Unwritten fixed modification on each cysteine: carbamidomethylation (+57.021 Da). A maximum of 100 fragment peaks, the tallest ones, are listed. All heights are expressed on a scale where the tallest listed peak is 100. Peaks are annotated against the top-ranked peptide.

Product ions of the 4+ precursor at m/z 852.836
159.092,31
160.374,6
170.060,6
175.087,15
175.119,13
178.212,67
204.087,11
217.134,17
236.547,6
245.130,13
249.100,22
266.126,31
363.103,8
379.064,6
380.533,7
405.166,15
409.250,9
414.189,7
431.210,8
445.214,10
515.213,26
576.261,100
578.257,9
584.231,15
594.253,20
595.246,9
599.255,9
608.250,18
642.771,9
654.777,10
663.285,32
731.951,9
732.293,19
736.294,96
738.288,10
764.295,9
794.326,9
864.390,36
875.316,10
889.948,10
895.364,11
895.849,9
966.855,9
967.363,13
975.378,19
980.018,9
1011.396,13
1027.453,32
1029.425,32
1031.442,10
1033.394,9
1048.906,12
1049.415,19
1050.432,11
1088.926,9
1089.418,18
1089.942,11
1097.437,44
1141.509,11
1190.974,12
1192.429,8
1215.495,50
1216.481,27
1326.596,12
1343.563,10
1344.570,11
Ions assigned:
175.119 → y1 +R
576.261 → y5
736.294 → y6 +C
864.390 → y7 +K
1027.453 → y8 +Y
1141.509 → y9 +N
1343.563 → y10 +W[Oxidation]
794.326 → y12++ +ED
895.364 → y14++ +SD
975.378 → y15++ +C
1048.906 → y16++ +F
1097.437 → y17++ +P
731.951 → y17+++
266.126 → b2 +HQ
584.231 → b5 +SAC
1029.425 → b9
515.213 → b9++
1215.495 → b10 +W
608.250 → b10++
1033.394 → b17++
663.285 → y10-H2O++
966.855 → y15-NH3++
1088.926 → y17-NH3++
249.100 → b2-NH3
204.087 → b4-NH3++
1011.396 → b9-H2O
599.255 → b10-H2O++
967.363 → b16-NH3++
217.134 → int PF-CO
245.130 → int PF
363.103 → int CSD
405.166 → int PFC
431.210 → int WPF
159.092 → W immonium
1049.415 → y16++ isotope
1089.418 → y17-NH3++ isotope
1344.570 → y10 isotope
Best match: HQSACKDSDWPFCSDEDW[Oxidation]NYKCPSGCR, 90%
Theoretical neutral mass: 3407.3125 Da; Share of listed intensity explained: 70%; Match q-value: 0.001; Taxon: Macaca mulatta; Measured neutral mass: 3407.315 Da

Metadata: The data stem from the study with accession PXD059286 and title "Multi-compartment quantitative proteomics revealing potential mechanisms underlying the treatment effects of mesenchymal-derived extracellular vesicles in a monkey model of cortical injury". The sample analysed here came from Macaca mulatta. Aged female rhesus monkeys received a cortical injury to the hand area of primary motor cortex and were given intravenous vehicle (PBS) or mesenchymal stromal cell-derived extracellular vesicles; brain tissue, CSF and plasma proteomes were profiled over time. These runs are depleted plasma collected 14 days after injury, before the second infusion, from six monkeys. Conditions of this sample: material: depleted plasma; health: cortical injury of primary motor cortex; time: 14 days after injury (before second infusion). The protease used was trypsin. Tandem mass spectra were obtained on Orbitrap Fusion Lumos by means of HCD fragmentation.